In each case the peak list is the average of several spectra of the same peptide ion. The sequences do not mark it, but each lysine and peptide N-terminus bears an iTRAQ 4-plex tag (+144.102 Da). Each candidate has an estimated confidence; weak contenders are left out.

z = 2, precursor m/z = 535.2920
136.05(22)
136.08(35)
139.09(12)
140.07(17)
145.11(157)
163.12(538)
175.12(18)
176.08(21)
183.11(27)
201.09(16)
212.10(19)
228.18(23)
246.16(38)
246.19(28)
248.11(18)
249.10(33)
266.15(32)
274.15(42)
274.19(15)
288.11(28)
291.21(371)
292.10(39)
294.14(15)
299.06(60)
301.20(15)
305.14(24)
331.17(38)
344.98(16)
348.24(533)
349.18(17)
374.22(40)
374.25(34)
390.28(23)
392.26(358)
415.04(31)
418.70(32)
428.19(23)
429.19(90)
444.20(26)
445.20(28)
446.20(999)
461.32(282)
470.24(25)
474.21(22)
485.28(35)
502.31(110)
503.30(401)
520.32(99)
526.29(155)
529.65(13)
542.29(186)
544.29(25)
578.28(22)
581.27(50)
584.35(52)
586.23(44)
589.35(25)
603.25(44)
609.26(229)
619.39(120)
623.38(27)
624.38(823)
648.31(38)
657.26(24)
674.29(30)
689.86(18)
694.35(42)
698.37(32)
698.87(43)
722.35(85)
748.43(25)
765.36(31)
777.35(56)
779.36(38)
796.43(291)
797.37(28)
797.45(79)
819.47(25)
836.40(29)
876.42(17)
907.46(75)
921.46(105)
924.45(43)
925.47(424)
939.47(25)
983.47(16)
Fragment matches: 291.21 [y1+] | 348.24 [y2+] | 461.32 [y3+] | 624.38 [y4+] | 796.43 [y6+] | 274.15 [b1+] | 331.17 [b2+] | 446.20 [b3+] | 609.26 [b4+] | 722.35 [b5+] | 779.36 [b6+] | 274.19 [y1-NH3+] | 428.19 [b3-H2O+] | 246.16 [a1+] | 581.27 [a4+] | 694.35 [a5+] | 526.29 [p-H2O++] | 136.08 [Imm-Y] | 145.11 [cleaved tag] | 797.45 [y6+ M+1]
Top candidate: EGDYLGK, firm, 99%
Mods: only the fixed ones
Bond coverage: 6 of 6
Residues the ladder does not order: none

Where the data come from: The specimen is from Plasmodium falciparum. Fragmentation was done with HCD.